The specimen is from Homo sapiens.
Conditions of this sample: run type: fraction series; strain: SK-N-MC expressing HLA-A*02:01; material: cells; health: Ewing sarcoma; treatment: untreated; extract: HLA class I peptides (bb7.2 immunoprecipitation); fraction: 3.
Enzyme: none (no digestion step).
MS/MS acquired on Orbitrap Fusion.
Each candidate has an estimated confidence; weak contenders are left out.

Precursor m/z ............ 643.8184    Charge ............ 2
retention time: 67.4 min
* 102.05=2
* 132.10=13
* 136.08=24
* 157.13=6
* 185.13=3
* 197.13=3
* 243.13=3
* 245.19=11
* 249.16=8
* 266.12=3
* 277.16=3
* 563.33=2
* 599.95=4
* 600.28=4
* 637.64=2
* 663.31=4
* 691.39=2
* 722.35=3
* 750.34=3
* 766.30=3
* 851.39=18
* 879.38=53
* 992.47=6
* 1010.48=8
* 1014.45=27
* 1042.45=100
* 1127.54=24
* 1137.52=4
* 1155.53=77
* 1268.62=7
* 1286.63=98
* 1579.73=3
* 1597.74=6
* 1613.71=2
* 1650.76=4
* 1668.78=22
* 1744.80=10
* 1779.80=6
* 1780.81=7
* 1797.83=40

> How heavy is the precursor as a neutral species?
A neutral mass of 1285.622 Da follows from (m/z − 1.00728) × 2.

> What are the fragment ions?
[(132.10, "y_1 +L"), (245.19, "y_2 +L"), (1010.48, "y_8"), (277.16, "b_2 +YI"), (663.31, "b_5 +DRD"), (750.34, "b_6 +S"), (879.38, "b_7 +E"), (1042.45, "b_8 +Y"), (1155.53, "b_9 +L"), (992.47, "y_8-H2O"), (1137.52, "b_9-H2O"), (249.16, "a_2"), (722.35, "a_6"), (851.39, "a_7"), (1014.45, "a_8"), (1127.54, "a_9"), (1286.63, "precursor"), (102.05, "immonium E"), (136.08, "immonium Y")]

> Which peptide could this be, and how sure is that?
* YIDRDSEYLL	99%

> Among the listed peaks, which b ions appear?
b2, b5, b6, b7, b8 and b9.

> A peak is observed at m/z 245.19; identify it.
The signal at m/z 245.19 corresponds to y_2, namely the last 2 residues (LL), charge 1+.

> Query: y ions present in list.
y1, y2 and y8.